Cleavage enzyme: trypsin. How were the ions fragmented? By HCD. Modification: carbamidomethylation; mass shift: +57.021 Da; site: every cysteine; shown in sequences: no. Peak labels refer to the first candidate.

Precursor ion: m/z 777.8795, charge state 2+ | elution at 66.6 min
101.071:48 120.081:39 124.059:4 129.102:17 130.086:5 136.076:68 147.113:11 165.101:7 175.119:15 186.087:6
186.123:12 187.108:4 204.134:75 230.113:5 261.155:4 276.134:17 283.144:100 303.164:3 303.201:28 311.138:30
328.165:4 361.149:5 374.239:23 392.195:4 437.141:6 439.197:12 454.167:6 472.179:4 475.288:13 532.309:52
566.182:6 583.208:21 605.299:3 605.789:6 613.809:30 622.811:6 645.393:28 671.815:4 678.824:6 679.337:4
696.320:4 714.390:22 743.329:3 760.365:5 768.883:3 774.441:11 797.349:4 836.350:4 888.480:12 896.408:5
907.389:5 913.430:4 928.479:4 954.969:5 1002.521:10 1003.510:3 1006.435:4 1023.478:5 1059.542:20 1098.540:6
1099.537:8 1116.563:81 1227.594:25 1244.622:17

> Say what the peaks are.
147.113 → y(1)
204.134 → y(2)
303.201 → y(3)
374.239 → y(4)
475.288 → y(5)
532.309 → y(6)
645.393 → y(7)
774.441 → y(8)
888.480 → y(9)
1002.521 → y(10)
1059.542 → y(11)
1116.563 → y(12)
1244.622 → y(13)
622.811 → y(13)++
311.138 → b(2)
439.197 → b(3)
129.102 → y(1)-H2O
130.086 → y(1)-NH3
186.123 → y(2)-H2O
187.108 → y(2)-NH3
1099.537 → y(12)-NH3
1227.594 → y(13)-NH3
613.809 → y(13)-H2O++
283.144 → a(2)
186.087 → QG internal
230.113 → GTA internal
276.134 → FQ internal
101.071 → Q immonium
120.081 → F immonium
136.076 → Y immonium

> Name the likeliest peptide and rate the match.
YFQGGNNELGTAVGK
Confidence: confident

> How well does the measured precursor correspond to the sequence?
The m/z calculates to 777.8810, so the error is -1.9 ppm.

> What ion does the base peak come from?
The ion at m/z 283.144 is a(2), corresponding to the first 2 residues (YF), charge 1+, minus CO.

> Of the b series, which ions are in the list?
b2 and b3.